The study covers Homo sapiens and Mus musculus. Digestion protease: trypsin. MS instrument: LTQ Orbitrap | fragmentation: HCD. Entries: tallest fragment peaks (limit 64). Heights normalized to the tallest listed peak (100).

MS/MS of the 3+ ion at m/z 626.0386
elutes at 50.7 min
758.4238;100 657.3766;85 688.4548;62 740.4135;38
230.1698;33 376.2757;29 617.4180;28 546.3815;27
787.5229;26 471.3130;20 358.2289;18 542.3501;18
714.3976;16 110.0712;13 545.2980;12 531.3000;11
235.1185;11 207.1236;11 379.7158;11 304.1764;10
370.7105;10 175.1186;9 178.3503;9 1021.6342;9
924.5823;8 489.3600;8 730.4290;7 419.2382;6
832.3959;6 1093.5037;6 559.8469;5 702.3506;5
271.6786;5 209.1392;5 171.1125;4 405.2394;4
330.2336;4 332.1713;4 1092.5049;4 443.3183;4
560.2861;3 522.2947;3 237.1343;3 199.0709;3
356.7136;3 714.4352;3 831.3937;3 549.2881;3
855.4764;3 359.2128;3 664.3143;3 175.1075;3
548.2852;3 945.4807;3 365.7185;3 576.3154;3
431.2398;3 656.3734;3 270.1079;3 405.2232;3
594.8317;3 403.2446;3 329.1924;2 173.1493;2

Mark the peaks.
376.2757 y1 | 489.3600 y2 | 546.3815 y3 | 617.4180 y4 | 688.4548 y5 | 787.5229 y6 | 924.5823 y7 | 1021.6342 y8 | 559.8469 y9++ | 358.2289 b1 | 471.3130 b2 | 542.3501 b3 | 657.3766 b4 | 758.4238 b5 | 855.4764 b6 | 545.2980 b8++ | 594.8317 b9++ | 740.4135 b5-H2O | 330.2336 a1 | 443.3183 a2 | 730.4290 a5 | 171.1125 VA internal | 207.1236 PH-CO internal | 209.1392 HV-CO internal | 235.1185 PH internal | 237.1343 HV internal | 332.1713 PPH internal | 405.2232 PHVA internal | 431.2398 PPHV internal | 110.0712 imm. H | 230.1698 whole tag

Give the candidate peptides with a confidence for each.
[+229.1629]-QIADTPPHVAAGLK[+229.1629]
Certainty: secure, 99%

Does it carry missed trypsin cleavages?
None present.